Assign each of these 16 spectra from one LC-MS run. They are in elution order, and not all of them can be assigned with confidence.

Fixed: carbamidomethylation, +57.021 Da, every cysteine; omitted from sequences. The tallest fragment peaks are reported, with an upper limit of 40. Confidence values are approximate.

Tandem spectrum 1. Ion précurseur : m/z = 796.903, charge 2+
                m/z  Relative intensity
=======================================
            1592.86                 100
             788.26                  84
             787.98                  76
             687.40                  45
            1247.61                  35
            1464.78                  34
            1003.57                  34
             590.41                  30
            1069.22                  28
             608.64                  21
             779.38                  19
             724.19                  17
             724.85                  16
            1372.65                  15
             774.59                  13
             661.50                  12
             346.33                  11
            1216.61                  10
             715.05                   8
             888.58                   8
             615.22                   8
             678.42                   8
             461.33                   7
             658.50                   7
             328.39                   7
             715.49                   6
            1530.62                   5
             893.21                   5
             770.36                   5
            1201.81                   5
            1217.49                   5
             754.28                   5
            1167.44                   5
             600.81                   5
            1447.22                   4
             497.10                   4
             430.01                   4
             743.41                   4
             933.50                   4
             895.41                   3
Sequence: GYGVFHLNDEDKAK
Assignment confidence: firm, 99%
Elemental formula: C71H105N19O23 | Neutral mass: 1591.791 Da
Assignments:
y3 346.33
y4 461.33
y5 590.41
y10 1216.61
y10²⁺ 608.64
y11²⁺ 658.50
y12 1372.65
b6 661.50
b7 774.59
b8 888.58
b9 1003.57
b11 1247.61
b13²⁺ 724.19
y3-H2O 328.39
b13-H2O²⁺ 715.05
p-H2O²⁺ 788.26
y10 iso1 1217.49

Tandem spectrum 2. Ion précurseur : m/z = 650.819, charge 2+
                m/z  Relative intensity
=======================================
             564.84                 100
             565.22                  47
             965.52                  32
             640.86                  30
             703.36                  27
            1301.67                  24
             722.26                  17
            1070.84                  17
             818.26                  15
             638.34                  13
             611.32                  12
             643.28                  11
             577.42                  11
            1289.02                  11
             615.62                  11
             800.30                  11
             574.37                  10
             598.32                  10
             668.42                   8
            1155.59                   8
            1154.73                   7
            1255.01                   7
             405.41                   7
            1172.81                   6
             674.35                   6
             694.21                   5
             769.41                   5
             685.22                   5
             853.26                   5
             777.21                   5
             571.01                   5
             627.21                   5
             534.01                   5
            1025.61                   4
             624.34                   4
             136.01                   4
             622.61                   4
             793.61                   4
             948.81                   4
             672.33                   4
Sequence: GDYFDEGKLEK
Assignment confidence: firm, 99%
Elemental formula: C58H85N13O21 | Neutral mass: 1299.623 Da
Assignments:
y5 574.37
y6 703.36
y7 818.26
y8 965.52
y9²⁺ 564.84
y10²⁺ 622.61
b5 598.32
b9 1025.61
b10 1154.73
y6-H2O 685.22
y7-H2O 800.30
imm Y 136.01

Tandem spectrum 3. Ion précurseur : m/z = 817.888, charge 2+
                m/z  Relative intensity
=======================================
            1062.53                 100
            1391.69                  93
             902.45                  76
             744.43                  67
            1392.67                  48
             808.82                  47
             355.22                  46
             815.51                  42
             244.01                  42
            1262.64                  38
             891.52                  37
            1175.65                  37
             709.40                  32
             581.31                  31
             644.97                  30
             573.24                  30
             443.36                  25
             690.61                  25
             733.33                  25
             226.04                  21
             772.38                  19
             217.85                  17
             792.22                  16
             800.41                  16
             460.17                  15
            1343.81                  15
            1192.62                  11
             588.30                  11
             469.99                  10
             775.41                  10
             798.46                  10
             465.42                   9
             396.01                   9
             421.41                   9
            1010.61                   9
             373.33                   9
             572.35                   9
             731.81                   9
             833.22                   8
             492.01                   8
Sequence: GCEIICSAYHAEPK
Assignment confidence: firm, 99%
Elemental formula: C69H107N19O23S2 | Neutral mass: 1633.761 Da
Assignments:
y2 244.01
y3 373.33
y5 581.31
y6 744.43
y7 815.51
y8 902.45
y9 1062.53
y10 1175.65
y10²⁺ 588.30
y11²⁺ 644.97
y12²⁺ 709.40
b2 217.85
b4 460.17
b5 573.24
b6 733.33
b8 891.52
b11 1262.64
b12 1391.69
y3-H2O 355.22
y7-NH3 798.46
p-H2O²⁺ 808.82
b12 iso1 1392.67

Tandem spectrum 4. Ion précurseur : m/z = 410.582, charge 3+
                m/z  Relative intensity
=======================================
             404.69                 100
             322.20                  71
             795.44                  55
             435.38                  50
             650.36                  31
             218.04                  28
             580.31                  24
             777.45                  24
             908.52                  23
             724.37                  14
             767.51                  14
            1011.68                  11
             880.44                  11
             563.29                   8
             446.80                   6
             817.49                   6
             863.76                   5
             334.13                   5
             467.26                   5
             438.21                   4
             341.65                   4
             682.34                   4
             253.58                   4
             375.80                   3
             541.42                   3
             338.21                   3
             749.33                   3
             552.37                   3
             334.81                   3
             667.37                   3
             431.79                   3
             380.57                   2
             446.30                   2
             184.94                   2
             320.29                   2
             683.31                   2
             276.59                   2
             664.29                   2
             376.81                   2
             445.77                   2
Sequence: no peptide assigned
Neutral mass: 1228.724 Da

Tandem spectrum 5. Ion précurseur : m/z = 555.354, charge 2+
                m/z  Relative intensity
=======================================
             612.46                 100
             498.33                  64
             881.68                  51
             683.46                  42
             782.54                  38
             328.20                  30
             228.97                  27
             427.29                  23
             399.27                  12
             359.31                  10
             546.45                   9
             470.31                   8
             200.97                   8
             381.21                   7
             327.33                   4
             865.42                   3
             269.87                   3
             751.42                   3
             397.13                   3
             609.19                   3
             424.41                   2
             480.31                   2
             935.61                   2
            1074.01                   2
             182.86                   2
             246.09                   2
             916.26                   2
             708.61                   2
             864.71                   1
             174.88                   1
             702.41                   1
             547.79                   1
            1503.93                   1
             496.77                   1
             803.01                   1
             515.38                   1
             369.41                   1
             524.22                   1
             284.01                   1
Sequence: IVPSVVRIAR
Assignment confidence: good, 95%
Elemental formula: C50H92N16O12 | Neutral mass: 1108.693 Da
Assignments:
y2 246.09
y3 359.31
y4 515.38
b4 397.13
b7 751.42
b9 935.61
y2-NH3 228.97
p-H2O²⁺ 546.45

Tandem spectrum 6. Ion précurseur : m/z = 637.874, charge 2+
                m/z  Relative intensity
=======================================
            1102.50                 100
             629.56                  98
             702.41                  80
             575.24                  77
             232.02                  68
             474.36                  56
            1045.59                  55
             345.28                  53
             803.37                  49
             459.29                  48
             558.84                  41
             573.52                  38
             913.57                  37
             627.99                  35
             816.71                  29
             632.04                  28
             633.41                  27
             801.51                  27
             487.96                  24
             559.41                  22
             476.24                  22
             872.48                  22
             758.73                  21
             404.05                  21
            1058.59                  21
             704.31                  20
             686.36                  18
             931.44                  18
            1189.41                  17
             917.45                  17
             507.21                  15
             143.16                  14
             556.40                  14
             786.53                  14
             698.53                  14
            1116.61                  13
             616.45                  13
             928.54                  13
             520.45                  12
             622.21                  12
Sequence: not identified
Neutral mass: 1273.733 Da

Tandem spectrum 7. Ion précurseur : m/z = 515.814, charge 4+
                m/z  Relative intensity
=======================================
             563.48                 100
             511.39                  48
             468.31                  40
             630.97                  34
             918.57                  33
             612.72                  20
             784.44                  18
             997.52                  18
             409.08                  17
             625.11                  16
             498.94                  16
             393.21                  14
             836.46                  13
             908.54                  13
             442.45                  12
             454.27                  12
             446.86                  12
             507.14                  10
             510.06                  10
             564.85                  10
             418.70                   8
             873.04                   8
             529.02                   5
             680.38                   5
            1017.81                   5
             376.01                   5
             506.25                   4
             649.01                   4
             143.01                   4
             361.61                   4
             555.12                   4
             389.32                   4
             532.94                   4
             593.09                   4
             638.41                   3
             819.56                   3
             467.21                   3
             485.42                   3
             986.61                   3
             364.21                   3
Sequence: GIIHVSDNVEIVGIRPTLK
Assignment confidence: firm, 99%
Elemental formula: C92H158N26O27 | Neutral mass: 2059.227 Da
Assignments:
y6²⁺ 364.21
y7 784.44
y8²⁺ 442.45
y9²⁺ 498.94
y10²⁺ 563.48
y10³⁺ 376.01
y11²⁺ 612.72
y11³⁺ 409.08
y13³⁺ 485.42
y16³⁺ 593.09
y17³⁺ 630.97
b7²⁺ 361.61
b8 836.46
b8²⁺ 418.70
b9²⁺ 468.31
b10²⁺ 532.94
a4 or y7²⁺ 393.21
p-H2O⁴⁺ 511.39

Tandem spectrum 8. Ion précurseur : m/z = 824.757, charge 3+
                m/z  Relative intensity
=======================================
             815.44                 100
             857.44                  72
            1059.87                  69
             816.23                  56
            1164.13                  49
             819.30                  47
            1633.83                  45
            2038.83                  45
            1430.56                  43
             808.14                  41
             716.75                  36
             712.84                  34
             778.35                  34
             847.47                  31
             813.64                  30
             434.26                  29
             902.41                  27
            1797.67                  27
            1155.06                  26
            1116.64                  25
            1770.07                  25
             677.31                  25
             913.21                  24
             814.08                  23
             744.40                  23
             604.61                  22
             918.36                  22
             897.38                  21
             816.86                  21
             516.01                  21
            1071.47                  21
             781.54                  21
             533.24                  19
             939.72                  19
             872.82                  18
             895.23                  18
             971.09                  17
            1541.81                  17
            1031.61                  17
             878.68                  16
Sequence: VAEVEEAENGNVTVIAENAVTGEK
Assignment confidence: good, 90%
Elemental formula: C103H170N28O42 | Neutral mass: 2471.249 Da
Assignments:
y4 434.26
y5 533.24
y6 604.61
y8 847.47
y9 918.36
y10 1031.61
y16²⁺ 808.14
y17²⁺ 872.82
b8 857.44
b15²⁺ 778.35
b16²⁺ 813.64
b20 2038.83

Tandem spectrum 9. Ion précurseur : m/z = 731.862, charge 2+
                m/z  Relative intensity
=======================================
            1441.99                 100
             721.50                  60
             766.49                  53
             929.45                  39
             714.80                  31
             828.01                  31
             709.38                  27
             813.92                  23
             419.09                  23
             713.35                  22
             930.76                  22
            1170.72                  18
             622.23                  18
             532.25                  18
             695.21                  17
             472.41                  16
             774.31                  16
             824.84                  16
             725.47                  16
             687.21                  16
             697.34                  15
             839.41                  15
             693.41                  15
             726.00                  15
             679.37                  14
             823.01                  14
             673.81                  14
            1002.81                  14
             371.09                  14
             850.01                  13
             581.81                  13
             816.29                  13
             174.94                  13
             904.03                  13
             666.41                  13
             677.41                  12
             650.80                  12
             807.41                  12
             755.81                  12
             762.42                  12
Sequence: YEAGLYSFIEDR
Assignment confidence: firm, 99%
Elemental formula: C67H95N15O22 | Neutral mass: 1461.709 Da
Assignments:
y3 419.09
y4 532.25
y5 679.37
y6 766.49
y7 929.45
y10 1170.72
y11²⁺ 650.80
b6 697.34

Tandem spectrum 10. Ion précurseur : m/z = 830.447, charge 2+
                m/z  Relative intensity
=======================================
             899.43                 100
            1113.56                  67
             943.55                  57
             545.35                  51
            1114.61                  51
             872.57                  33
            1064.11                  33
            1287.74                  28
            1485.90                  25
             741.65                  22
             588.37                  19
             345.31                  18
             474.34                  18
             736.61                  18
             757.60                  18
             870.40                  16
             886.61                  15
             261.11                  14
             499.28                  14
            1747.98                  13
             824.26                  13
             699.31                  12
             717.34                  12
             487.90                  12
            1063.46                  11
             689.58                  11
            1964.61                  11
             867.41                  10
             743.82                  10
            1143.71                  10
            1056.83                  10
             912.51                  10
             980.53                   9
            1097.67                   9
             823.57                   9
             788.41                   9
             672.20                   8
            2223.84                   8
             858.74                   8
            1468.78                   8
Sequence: TGETQSIADLVAEGIR
Assignment confidence: firm, 99%
Elemental formula: C69H118N20O27 | Neutral mass: 1658.879 Da
Assignments:
y3 345.31
y4 474.34
y5 545.35
y7 757.60
y8 872.57
y9 943.55
y10 1056.83
y11 1143.71
b7 717.34
b8 788.41
b15 1485.90
b5-H2O 499.28
b7-H2O 699.31
b11-H2O 1097.67
b15-NH3 1468.78
a13 1287.74

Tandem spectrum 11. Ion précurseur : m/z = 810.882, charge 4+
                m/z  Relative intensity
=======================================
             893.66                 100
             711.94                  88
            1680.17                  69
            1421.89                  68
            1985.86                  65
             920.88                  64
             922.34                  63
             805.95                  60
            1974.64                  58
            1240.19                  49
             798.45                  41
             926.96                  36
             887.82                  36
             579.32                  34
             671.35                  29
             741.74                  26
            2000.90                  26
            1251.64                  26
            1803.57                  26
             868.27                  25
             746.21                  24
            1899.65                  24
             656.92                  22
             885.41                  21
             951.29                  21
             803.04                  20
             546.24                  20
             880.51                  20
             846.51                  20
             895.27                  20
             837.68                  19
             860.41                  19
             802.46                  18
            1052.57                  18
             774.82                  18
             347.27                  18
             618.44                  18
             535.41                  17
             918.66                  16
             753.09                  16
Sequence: YVNSVTDKGFETGCDAIAGEEIKVDTFFK
Assignment confidence: tentative, 50%
Neutral mass: 3239.499 Da
Assignments:
y16²⁺ 922.34
y17 1899.65
y18 2000.90
y24³⁺ 893.66
b11 1240.19
b12²⁺ 671.35
b15²⁺ 837.68
b19 1985.86
y5 or y11²⁺ 656.92

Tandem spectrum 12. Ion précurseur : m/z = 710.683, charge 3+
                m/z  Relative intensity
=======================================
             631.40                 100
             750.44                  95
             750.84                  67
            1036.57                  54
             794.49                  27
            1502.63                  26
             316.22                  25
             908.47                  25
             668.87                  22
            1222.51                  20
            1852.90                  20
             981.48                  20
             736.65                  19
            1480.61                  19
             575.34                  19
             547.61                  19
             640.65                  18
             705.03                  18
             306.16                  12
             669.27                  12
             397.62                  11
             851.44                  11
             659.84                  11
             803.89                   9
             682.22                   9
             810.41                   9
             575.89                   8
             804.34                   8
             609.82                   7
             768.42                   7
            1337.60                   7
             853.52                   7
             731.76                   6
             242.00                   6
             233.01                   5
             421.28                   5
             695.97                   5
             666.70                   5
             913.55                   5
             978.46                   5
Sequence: NYFVEDNVLQGGYPLDMR
Assignment confidence: firm, 99%
Elemental formula: C95H140N24O30S | Neutral mass: 2129.027 Da
Assignments:
y2 306.16
y3 421.28
y5 631.40
y5²⁺ 316.22
y6 794.49
y6²⁺ 397.62
y7 851.44
y8 908.47
y9 1036.57
y10²⁺ 575.34
y12²⁺ 682.22
y14²⁺ 803.89
y15²⁺ 853.52
y16 1852.90
b6 768.42
b8 981.48
b9²⁺ 547.61
b10 1222.51
b11²⁺ 640.65
b12²⁺ 668.87
b13²⁺ 750.44
b17²⁺ 978.46
b12-H2O²⁺ 659.84
p-H2O³⁺ 705.03

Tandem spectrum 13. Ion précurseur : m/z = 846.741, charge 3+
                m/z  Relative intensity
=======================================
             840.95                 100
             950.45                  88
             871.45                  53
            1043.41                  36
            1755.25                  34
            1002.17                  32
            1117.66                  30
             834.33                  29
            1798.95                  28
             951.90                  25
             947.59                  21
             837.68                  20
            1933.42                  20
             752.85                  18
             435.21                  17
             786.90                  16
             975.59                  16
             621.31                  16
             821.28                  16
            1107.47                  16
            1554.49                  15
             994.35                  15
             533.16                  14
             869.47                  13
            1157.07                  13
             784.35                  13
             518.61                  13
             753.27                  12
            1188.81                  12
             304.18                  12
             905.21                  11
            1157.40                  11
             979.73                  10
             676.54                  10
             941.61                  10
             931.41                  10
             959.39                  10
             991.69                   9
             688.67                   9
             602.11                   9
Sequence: IIVDPTTGGLGYGMEYSYSVMER
Assignment confidence: good, 90%
Elemental formula: C112H172N26O37S2 | Neutral mass: 2537.201 Da
Assignments:
y2 304.18
y3 435.21
y5 621.31
y6 784.35
y7 871.45
y11²⁺ 676.54
y16 1798.95
y17²⁺ 950.45
y20²⁺ 1107.47
b14²⁺ 688.67
b15²⁺ 752.85
b18²⁺ 959.39
y17-H2O²⁺ 941.61
b20-H2O²⁺ 1043.41
p-H2O³⁺ 840.95

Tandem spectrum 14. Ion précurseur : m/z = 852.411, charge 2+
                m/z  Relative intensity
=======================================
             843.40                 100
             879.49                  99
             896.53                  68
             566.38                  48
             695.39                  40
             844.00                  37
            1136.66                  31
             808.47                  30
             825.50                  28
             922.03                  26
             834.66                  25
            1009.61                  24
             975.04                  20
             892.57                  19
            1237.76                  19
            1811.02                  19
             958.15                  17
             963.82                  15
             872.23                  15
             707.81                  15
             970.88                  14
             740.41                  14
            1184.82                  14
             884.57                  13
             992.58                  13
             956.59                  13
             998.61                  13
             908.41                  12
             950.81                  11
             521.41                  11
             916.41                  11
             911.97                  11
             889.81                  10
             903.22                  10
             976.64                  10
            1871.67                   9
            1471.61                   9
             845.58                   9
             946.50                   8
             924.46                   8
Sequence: [Gln->pyro-Glu]-QLLETSGLALEDFER
Assignment confidence: firm, 99%
Elemental formula: C75H118N18O27 | Neutral mass: 1702.807 Da
Assignments:
y4 566.38
y5 695.39
y6 808.47
y7 879.49
y8 992.58
y10 1136.66
y11 1237.76
y13²⁺ 740.41
b8 825.50
b9 896.53
b10 1009.61
p-H2O²⁺ 843.40

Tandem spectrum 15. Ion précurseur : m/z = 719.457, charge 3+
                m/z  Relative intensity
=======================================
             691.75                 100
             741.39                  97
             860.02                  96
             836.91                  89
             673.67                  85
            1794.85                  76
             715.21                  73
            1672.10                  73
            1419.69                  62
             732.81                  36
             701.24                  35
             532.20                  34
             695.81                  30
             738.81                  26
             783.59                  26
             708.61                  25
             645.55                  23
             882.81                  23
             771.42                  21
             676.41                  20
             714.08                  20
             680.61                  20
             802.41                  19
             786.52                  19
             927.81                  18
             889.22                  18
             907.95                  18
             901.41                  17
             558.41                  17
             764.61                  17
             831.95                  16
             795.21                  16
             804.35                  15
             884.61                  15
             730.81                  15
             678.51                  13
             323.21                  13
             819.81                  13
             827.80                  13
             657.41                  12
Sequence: no reliable match
Neutral mass: 2155.349 Da

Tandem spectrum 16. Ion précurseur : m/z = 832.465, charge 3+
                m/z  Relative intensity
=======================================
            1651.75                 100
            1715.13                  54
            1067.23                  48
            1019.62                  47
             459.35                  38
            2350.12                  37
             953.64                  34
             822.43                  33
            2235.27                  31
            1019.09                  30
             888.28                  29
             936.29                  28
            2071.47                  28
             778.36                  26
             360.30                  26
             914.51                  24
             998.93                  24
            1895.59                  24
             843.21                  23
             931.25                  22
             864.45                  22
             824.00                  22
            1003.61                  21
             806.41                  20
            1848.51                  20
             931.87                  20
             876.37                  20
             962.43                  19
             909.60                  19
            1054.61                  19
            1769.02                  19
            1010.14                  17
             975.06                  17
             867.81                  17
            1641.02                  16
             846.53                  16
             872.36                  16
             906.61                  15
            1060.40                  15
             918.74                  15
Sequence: unidentified
Neutral mass: 2494.373 Da

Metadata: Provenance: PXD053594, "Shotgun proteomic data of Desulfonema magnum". In terms of species, the sample is from Desulfonema magnum str. Montpellier. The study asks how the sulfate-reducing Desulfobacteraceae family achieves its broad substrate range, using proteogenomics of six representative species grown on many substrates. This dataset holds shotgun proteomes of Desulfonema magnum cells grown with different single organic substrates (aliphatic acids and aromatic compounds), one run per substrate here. Cell pellets lysed in urea/thiourea buffer, reduced, alkylated, in-solution trypsin digest (1 µg); nanoLC trap-column with 25 cm C18 column, 240 min gradient; captive spray ESI, amaZon speed ETD ion trap, positive mode, top-20 MS/MS. Conditions of this sample: material: cells; medium: butyrate; extract: whole-cell lysate, in-solution tryptic digest (shotgun). Protein cleavage by trypsin. Which instrument? Bruker Daltonics amaZon series. Low-resolution MS/MS; allow 0.5 m/z on fragment masses.